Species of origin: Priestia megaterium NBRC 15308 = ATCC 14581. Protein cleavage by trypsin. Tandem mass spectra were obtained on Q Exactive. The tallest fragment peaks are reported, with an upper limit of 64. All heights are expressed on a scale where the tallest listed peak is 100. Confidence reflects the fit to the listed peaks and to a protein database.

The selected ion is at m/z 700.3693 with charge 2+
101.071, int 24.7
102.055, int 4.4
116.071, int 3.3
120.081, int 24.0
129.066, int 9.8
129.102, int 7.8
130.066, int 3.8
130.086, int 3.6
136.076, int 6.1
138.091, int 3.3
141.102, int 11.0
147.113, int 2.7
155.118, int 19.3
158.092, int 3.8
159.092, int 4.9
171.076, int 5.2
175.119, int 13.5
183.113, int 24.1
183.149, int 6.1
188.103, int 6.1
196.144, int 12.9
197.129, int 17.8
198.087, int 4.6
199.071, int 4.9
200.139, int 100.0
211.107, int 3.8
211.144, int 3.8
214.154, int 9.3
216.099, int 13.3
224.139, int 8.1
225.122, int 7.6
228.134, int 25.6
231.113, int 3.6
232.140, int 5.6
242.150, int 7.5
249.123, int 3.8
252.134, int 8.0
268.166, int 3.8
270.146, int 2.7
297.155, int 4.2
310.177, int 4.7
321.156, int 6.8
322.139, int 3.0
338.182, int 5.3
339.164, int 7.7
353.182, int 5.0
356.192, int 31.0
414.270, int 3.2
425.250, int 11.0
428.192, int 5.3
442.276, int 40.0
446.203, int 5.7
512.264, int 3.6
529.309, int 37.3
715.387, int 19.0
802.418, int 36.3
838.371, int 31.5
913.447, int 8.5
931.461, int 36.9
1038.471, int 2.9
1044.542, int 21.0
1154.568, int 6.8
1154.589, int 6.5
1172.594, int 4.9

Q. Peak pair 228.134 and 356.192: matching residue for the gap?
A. Peak-to-peak difference 128.058; matches glutamine (Q), residue mass 128.059.

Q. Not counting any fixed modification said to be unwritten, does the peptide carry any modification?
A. Nope.

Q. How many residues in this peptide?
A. A total of 12 residues.

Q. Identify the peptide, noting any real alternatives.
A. NIQIESWSPLGR
P(correct): 0.99

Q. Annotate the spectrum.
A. 175.119: y1; 232.140: y2; 442.276: y4; 529.309: y5; 715.387: y6; 802.418: y7; 931.461: y8; 1044.542: y9; 1172.594: y10; 228.134: b2; 356.192: b3; 158.092: y1-NH3; 425.250: y4-NH3; 913.447: y8-H2O; 1154.589: y10-H2O; 211.107: b2-NH3; 338.182: b3-H2O; 339.164: b3-NH3; 200.139: a2; 183.149: int. PL-CO; 211.144: int. PL; 214.154: int. IQ-CO; 242.150: int. IQ; 268.166: int. PLG; 101.071: imm. Q; 102.055: imm. E; 159.092: imm. W

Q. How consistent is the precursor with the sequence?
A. The theoretical value, m/z 700.3701, yields a relative error of -1.1 ppm.